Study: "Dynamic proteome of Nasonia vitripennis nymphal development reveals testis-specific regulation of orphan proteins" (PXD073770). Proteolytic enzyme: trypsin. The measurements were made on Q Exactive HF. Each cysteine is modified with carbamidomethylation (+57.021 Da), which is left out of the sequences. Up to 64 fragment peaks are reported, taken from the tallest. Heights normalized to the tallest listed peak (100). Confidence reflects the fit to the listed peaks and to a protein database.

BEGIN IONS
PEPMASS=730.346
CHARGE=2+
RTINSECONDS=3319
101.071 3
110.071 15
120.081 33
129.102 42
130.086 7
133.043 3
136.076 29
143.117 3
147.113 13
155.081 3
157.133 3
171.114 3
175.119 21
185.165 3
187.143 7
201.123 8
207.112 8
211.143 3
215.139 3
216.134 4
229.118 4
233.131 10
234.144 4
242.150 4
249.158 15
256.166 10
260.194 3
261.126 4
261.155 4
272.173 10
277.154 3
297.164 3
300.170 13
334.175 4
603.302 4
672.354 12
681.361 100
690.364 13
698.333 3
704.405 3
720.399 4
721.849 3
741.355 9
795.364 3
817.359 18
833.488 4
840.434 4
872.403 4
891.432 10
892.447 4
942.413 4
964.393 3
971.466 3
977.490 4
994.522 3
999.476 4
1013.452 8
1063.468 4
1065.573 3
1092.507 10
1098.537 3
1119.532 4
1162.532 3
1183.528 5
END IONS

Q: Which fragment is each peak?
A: 175.119 -> y1 +R; 795.364 -> y6; 942.413 -> y7 +M[Oxidation]; 1013.452 -> y8 +A; 1183.528 -> y10 +GL; 277.154 -> b2 +YI; 334.175 -> b3 +G; 249.158 -> a2; 721.849 -> parent-NH3 2+; 136.076 -> immonium Y

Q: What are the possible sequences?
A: YIGLAM[Oxidation]DENYVR 99%

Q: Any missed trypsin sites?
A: Zero missed sites.

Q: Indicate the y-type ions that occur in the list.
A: y1, y6, y7, y8 and y10.